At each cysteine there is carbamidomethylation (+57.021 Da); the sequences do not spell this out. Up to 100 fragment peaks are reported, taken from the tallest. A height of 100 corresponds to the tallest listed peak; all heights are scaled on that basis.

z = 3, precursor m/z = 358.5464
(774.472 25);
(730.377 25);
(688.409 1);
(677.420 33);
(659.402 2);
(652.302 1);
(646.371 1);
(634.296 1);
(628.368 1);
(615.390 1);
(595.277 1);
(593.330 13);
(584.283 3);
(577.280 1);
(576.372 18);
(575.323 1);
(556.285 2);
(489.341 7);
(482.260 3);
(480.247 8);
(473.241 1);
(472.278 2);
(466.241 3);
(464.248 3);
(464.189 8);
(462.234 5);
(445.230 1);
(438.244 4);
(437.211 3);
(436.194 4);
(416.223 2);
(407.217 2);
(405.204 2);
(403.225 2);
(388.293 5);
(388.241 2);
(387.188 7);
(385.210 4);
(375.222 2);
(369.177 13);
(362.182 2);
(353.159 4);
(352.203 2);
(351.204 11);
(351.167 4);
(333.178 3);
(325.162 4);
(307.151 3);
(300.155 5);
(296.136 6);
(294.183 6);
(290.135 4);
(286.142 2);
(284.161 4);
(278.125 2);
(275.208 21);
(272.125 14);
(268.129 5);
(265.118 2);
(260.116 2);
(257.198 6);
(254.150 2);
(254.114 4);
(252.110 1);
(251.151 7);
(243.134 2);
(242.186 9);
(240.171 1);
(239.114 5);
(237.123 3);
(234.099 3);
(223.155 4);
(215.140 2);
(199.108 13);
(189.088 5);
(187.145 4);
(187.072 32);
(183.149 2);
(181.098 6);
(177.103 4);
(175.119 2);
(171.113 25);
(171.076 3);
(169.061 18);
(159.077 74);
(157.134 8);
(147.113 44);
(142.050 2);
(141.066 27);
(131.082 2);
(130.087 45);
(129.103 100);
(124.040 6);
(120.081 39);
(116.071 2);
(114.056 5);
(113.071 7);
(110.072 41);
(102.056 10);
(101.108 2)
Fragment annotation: {"101.11": "Imm-K", "129.10": "y1-H2O+", "130.09": "y1-NH3+", "147.11": "y1+", "159.08": "a2+", "169.06": "b2-H2O+", "187.07": "b2+", "257.20": "y2-H2O+", "268.13": "PTS-H2O internal", "272.13": "TST-H2O internal", "275.21": "y2+", "286.14": "PTS internal", "290.14": "TST internal", "300.16": "b3+", "387.19": "PTST internal", "388.29": "y3+", "480.25": "b5-H2O+", "489.34": "y4+", "576.37": "y5+", "628.37": "PTSTIK internal", "677.42": "y6+", "774.47": "y7+"}
What it could be:
#1 DALPTSTIKK (0.70)
#2 DAIPTSTIKK (0.25)
Mass alone cannot separate the I and L versions.
Precursor neutral mass: 1072.617 Da

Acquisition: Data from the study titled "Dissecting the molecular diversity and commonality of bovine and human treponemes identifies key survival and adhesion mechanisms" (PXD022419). Sample conditions: organism: Treponema sp. T19; material: cell pellet. Digestion was done with trypsin. Acquisition was done on Q Exactive.